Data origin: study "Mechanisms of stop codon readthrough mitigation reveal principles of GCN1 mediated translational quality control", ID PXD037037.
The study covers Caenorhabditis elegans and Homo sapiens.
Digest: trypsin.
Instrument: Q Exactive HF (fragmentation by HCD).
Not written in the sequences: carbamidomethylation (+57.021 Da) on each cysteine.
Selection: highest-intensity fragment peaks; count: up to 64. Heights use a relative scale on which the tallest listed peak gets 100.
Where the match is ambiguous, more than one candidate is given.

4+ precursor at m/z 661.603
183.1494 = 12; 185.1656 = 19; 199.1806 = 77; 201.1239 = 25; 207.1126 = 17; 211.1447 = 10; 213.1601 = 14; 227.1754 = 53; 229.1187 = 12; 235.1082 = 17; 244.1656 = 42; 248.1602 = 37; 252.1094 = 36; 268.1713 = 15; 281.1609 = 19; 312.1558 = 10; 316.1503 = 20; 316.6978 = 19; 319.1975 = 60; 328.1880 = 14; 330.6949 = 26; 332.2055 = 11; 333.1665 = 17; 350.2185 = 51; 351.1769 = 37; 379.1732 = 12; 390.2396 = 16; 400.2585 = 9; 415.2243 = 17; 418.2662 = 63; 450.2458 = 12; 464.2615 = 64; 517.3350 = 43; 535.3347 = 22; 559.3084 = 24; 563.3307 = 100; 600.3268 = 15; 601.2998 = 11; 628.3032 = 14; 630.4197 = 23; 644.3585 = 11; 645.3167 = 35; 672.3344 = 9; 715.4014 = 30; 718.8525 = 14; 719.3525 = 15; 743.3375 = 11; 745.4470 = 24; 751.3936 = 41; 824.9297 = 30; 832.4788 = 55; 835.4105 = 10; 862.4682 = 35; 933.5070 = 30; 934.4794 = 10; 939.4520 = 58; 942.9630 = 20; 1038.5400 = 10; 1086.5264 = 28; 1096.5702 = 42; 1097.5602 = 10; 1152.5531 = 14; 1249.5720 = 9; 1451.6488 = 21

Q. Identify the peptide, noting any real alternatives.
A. IVHNVPVDTGRPTDFYSDLVVATK
Match probability: 99%

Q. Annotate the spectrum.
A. 185.17 is a2; 201.12 is y4-NH3²⁺; 213.16 is b2; 229.12 is int(DL); 248.16 is y2; 252.11 is int(HN); 312.16 is int(PVD); 316.15 is int(VDT); 319.20 is y3; 328.19 is int(DLV); 330.69 is b6²⁺; 332.21 is b3-H2O; 350.22 is b3; 351.18 is int(VHN); 400.26 is y4-H2O; 418.27 is y4; 450.25 is int(VHNV); 464.26 is b4; 517.34 is y5; 535.33 is a5; 563.33 is b5; 630.42 is y6; 745.45 is y7; 751.39 is b14²⁺; 824.93 is b15²⁺; 832.48 is y8; 942.96 is y17²⁺
Looks chimeric with: LLYAFAEATVPK (2+, m/z 661.87): 227.18 is b2; 244.17 is y2; 390.24 is b3; 644.36 is y6; 715.40 is y7; 862.47 is y8; 933.51 is y9; 1096.57 is y10